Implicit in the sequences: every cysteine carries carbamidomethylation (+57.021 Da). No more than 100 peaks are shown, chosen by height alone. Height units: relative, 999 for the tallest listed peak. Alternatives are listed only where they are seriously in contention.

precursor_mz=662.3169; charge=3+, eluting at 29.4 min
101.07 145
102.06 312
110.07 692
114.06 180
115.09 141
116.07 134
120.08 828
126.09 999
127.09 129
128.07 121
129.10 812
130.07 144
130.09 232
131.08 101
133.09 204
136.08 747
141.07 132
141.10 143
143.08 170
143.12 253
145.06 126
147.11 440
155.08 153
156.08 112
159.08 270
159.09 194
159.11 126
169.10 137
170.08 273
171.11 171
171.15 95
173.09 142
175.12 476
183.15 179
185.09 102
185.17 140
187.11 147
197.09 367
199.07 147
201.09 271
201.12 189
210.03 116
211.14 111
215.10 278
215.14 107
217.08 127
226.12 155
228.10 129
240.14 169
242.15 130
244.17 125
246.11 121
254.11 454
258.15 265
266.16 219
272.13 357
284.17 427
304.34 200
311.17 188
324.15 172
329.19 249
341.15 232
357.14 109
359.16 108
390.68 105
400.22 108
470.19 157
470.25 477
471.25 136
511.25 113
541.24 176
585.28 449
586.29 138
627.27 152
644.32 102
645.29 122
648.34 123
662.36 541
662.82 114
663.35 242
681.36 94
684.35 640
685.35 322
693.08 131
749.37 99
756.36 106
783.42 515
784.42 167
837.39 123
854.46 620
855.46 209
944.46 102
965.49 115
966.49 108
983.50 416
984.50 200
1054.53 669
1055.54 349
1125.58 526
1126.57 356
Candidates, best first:
1. (ac)-ATGSEASK(mal)AAEAVVDWHK 99%
Mods: acetylation on the N-terminus and malonylation on K8
Calculated monoisotopic mass: 1983.9174 Da
Share of listed intensity explained: 59%
Backbone bonds with an ion: 15 of 17
Neutral mass: 1983.929 Da
Labelled peaks: imm E = 102.06 | imm H = 110.07 | b1 = 114.06 | internal-AA-CO = 115.09 | y1-H2O = 129.10 | y1-NH3 = 130.09 | internal-TG-CO = 131.08 | internal-TG-H2O = 141.07 | internal-AA = 143.08 | internal-AV-CO = 143.12 | internal-GS = 145.06 | y1 = 147.11 | internal-TG = 159.08 | imm W = 159.09 | internal-AV = 171.11 | internal-EA-CO = 173.09 | a2 = 187.11 | b2-H2O = 197.09 | internal-SE-H2O = 199.07 | internal-EA = 201.09 | b2 = 215.10 | internal-SE = 217.08 | internal-TGS-H2O = 228.10 | internal-TGS = 246.11 | b3-H2O = 254.11 | y2-H2O = 266.16 | b3 = 272.13 | y2 = 284.17 | internal-WH = 324.15 | b4-H2O = 341.15 | b4 = 359.16 | b5-H2O = 470.19 | y3 = 470.25 | y3 13C = 471.25 | y4 = 585.28 | y4 13C = 586.29 | y5 = 684.35 | y5 13C = 685.35 | y13 2+ = 749.37 | y6 = 783.42 | y6 13C = 784.42 | y7 = 854.46 | y7 13C = 855.46 | y8-H2O = 965.49 | y8-H2O 13C = 966.49 | y8 = 983.50 | y8 13C = 984.50 | y9 = 1054.53 | y9 13C = 1055.54 | y10 = 1125.58 | y10 13C = 1126.57

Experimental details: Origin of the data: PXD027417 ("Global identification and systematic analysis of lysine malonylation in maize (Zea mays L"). The material is from Zea mays. Qualitative survey of lysine malonylation in maize young leaves. Leaf protein pooled from three plants was digested, fractionated and enriched with an anti-malonyllysine antibody, then analysed by LC-MS/MS to map malonylation sites; there is no comparison between conditions. Conditions of this sample: strain: Qingnong-11; material: young leaves; time: four-leaf stage; setting: greenhouse, 25 °C; extract: anti-malonyllysine antibody enrichment of tryptic peptides. Digestion enzyme: trypsin. Spectra were acquired by HCD fragmentation; the instrument was Q Exactive Plus.